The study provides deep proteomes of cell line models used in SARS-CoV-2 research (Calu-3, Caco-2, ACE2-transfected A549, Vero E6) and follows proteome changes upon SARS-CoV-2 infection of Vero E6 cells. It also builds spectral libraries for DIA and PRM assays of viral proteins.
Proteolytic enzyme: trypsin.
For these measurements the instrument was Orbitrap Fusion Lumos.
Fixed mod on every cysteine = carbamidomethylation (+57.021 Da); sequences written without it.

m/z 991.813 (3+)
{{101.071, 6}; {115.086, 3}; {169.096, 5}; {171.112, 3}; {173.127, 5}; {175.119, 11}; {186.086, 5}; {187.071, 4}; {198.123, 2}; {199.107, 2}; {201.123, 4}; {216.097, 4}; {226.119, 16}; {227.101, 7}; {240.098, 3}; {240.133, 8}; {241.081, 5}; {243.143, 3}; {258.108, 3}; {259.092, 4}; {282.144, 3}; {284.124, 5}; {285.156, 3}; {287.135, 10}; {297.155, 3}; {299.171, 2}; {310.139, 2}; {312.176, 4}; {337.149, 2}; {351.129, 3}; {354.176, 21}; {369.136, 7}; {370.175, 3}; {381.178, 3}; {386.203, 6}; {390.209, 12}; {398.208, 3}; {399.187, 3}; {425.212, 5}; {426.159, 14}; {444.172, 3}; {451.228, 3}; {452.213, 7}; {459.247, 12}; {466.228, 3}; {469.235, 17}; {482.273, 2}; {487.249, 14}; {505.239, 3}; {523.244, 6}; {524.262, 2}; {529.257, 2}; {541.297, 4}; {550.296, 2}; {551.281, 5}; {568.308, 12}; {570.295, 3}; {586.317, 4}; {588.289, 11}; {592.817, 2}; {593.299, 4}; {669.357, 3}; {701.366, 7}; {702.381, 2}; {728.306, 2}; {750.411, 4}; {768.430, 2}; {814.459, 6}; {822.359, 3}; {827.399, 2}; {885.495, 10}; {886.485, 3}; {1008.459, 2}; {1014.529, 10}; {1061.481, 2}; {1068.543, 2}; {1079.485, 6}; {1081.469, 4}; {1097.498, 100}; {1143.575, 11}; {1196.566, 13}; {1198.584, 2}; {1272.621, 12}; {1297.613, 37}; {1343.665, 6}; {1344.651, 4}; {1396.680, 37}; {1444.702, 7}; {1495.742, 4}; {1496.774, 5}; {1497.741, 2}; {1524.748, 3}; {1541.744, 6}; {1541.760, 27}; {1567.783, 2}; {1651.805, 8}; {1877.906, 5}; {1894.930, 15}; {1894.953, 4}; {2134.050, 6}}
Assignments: {"y1 +R": 175.12, "y2 +H": 312.18, "y3 +F": 459.25, "y4 +E": 588.29, "y5 +I": 701.37, "y6 +L": 814.46, "y7 +A": 885.50, "y8 +E": 1014.53, "y9 +E": 1143.58, "y10 +E": 1272.62, "y11 +A": 1343.67, "y12 +T": 1444.70, "y13 +P": 1541.76, "y16 +PQQ": 1894.93, "y19 +PAA": 2134.05, "b2 +EE": 259.09, "b4 +QG": 444.17, "b10": 1008.46, "b11 +A": 1079.49, "y13-NH3": 1524.75, "y14-H2O": 1651.81, "y16-NH3": 1877.91, "b2-H2O": 241.08, "b3-H2O": 369.14, "b4-H2O": 426.16, "b8-H2O": 822.36, "b11-H2O": 1061.48, "PAA internal": 240.13, "GPE internal": 284.12, "APQ internal": 297.16, "QGL internal": 299.17, "PQQ internal": 354.18, "GPEP internal": 381.18, "PTAE internal": 399.19, "APQQ internal": 425.21, "PQQP internal": 451.23, "PEPAA internal": 466.23, "PAAPQQ internal": 593.30, "Imm-Q": 101.07}
Best candidate: EEQGLGPEPAAPQQPTAEEEALIEFHR
P(correct): 0.99
Alternatives: none close
Bond coverage: 18 of 26
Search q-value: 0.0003